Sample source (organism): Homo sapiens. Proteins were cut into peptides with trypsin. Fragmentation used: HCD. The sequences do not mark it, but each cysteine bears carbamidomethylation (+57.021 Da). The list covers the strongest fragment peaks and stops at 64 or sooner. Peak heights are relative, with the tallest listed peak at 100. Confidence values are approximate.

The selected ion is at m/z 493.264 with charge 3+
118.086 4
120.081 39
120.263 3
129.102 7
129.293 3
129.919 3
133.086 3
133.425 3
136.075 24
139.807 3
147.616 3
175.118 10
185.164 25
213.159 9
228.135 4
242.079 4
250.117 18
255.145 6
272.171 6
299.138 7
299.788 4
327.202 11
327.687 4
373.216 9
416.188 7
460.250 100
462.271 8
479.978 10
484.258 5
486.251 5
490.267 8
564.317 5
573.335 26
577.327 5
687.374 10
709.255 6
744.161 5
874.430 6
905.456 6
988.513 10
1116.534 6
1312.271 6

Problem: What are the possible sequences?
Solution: LVNYPGFNISTPR
Confidence in the match: almost certain

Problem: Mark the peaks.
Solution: 460.250 -> y4; 120.081 -> imm(F); 573.335 -> y5; 185.164 -> a2; 136.075 -> imm(Y); 327.202 -> b3; 175.118 -> y1; 687.374 -> y6; 988.513 -> y9; 373.216 -> y3; 213.159 -> b2; 462.271 -> a4; 490.267 -> b4; 874.430 -> y8-NH3; 255.145 -> y2-NH3; 905.456 -> b8; 272.171 -> y2; 486.251 -> y9-NH3^2+; 228.135 -> int(NI)

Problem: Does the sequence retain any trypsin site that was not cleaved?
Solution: No.

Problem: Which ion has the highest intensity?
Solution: You are looking at y4 at m/z 460.250, which corresponds to the last 4 residues (STPR), charge 1+.

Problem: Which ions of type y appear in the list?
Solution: y1, y2, y3, y4, y5, y6 and y9.

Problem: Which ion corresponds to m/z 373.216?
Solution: Peak m/z 373.216 -> y3: the last 3 residues (TPR), charge 1+.